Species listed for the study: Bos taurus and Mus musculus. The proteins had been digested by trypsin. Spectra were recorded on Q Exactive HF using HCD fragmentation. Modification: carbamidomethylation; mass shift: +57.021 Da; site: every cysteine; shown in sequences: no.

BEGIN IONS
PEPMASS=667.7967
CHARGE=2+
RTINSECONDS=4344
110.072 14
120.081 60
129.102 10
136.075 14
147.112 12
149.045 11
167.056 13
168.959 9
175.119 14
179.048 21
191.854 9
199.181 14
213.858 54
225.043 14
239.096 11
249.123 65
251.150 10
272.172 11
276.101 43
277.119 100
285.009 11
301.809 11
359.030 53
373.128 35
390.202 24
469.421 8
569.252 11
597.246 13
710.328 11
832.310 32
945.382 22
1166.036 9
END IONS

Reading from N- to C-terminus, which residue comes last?
That is cysteine (C).

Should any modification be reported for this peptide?
No, none.

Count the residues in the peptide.
It has 11 residues.

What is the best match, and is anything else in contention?
- FELLGCELHGC [99%]

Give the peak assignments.
179.048 [y1 +C], 373.128 [y3 +HG], 832.310 [y7], 945.382 [y8 +L], 277.119 [b2 +FE], 390.202 [b3 +L], 597.246 [y5-H2O], 249.123 [a2], 251.150 [LH internal], 110.072 [immonium H], 120.081 [immonium F]